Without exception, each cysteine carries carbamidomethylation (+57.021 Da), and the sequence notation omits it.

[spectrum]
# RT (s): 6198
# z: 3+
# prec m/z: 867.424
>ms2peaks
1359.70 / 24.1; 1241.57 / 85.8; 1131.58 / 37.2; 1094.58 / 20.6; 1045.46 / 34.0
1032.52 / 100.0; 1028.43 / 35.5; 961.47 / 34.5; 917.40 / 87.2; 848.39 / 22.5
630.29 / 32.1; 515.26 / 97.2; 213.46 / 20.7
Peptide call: FYHLDTAIAVLDPVQGTEN[Deamidated]GGPER
How sure: 0.90
Mods: deamidation on N19 | Matched intensity: 93% | Backbone bonds with an ion: 9 of 23 | Measured neutral mass: 2599.250 Da
Peak identities: 515.26 (y5+), 630.29 (y6+), 848.39 (b7+), 917.40 (y9+), 961.47 (b8+), 1028.43 (y10-NH3+), 1032.52 (b9+), 1045.46 (y10+), 1131.58 (b10+), 1241.57 (y12+), 1359.70 (b12+)

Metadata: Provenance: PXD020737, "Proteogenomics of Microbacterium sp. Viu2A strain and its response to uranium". Organism(s): Microbacterium sp. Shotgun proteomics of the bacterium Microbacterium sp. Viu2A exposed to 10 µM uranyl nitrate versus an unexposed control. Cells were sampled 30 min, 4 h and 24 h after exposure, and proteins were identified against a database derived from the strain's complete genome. The sample: strain: Viu2A. Proteins were proteolysed with trypsin. Which instrument? Q Exactive HF.